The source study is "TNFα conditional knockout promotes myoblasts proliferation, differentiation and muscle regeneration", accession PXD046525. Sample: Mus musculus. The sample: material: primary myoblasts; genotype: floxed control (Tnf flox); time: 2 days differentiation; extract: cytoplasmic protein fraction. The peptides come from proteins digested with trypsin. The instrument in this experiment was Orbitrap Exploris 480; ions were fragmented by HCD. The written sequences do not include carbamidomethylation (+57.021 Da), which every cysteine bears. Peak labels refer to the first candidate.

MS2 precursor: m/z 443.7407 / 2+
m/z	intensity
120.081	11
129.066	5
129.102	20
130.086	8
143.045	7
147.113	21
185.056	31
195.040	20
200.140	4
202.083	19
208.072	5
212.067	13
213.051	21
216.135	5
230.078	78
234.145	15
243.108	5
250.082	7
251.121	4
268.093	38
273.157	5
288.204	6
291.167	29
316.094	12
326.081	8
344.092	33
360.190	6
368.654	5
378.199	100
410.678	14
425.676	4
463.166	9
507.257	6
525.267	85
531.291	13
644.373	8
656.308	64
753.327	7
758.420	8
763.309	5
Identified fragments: b2 at 129.066 | b3 at 243.108 | y2 at 288.204 | y4 at 531.291 | y5 at 644.373 | y6 at 758.420
Suggested sequence: GANINEIR
ID confidence: likely